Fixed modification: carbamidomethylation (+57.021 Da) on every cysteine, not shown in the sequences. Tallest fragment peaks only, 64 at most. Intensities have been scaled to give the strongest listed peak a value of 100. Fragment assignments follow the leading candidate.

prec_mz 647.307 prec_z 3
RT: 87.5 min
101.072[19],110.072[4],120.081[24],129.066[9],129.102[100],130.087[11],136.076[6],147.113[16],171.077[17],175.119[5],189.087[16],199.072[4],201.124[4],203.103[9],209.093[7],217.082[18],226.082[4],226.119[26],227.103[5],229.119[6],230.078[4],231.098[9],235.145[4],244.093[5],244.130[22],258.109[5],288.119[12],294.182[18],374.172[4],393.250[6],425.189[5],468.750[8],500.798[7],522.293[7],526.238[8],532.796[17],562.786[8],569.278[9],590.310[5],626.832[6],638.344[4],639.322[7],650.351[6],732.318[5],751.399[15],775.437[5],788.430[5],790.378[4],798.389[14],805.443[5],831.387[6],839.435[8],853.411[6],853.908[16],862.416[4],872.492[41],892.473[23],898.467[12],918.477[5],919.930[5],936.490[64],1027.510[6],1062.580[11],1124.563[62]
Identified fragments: 101.072 (Imm-Q), 120.081 (Imm-F), 129.102 (y1-H2O), 130.087 (y1-NH3), 147.113 (y1), 189.087 (a2), 199.072 (b2-H2O), 217.082 (b2), 294.182 (y2), 374.172 (PEF internal), 393.250 (y3), 522.293 (y4), 562.786 (y9++), 626.832 (y10++), 650.351 (y5), 732.318 (PEFTQE internal), 751.399 (y6), 798.389 (y13++), 853.411 (y14-H2O++), 853.908 (y14-NH3++), 862.416 (y14++), 898.467 (y7), 919.930 (y15++), 1027.510 (y8), 1124.563 (y9)
Ranked matches:
#1 TDQNDNKPEFTQEVFK	high, 99%
PTMs: none
Calculated mass: 1938.8959 Da
Cleavages seen: 13 of 15
Organism: Homo sapiens
Precursor neutral mass: 1938.899 Da
Order not shown by the fragments: N4-N6

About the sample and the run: Origin (species): Homo sapiens. Conditions of this sample: material: stimulated saliva; extract: LysC and trypsin digest; method: nano-LC C18 reversed phase, Q Exactive HF, top12 DDA HCD. Fragmentation was done with HCD.